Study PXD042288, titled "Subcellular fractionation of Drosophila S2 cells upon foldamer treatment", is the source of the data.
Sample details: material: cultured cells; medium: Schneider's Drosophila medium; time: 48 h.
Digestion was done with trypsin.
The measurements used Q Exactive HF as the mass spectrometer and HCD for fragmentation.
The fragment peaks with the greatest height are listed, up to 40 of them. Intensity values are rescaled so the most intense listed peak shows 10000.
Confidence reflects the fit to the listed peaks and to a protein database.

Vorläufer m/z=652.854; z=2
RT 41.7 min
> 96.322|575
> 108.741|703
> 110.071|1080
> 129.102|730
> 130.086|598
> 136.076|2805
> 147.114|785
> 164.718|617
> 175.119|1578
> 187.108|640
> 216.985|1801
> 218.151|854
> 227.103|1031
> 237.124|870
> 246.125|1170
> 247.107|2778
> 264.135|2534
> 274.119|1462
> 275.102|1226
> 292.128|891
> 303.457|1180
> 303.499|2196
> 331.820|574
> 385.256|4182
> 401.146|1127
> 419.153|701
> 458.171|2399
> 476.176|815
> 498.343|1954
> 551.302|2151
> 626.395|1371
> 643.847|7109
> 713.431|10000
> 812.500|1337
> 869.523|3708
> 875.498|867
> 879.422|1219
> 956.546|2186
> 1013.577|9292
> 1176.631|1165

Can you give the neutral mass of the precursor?
Take the m/z, subtract 1.00728, multiply what remains by 2, and you get 1303.693 Da.

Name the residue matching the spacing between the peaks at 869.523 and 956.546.
Observed 87.023, residue mass 87.032, matched to serine (S).

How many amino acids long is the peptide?
12 residues long.

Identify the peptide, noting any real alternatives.
QYGSGVSQLPLR
Match confidence: 99%

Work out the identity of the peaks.
ion	m/z
imm. Y	136.076
y(1)	175.119
int VS	187.108
a(2)	264.135
b(2)-H2O	274.119
b(2)-NH3	275.102
b(2)	292.128
y(3)	385.256
b(4)-NH3	419.153
b(5)-NH3	476.176
y(4)	498.343
y(5)	626.395
parent-H2O^2	643.847
y(6)	713.431
y(7)	812.500
y(8)	869.523
y(9)	956.546
y(10)	1013.577
y(11)	1176.631

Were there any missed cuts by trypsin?
The peptide contains none.

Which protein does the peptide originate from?
Bifunctional purine biosynthesis protein ATIC (BEST:GH11240, Q9VC18), residues 194 to 205.

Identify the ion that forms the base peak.
m/z 713.431 is due to y(6), that is, the last 6 residues (SQLPLR), charge 1+.

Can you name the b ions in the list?
b2.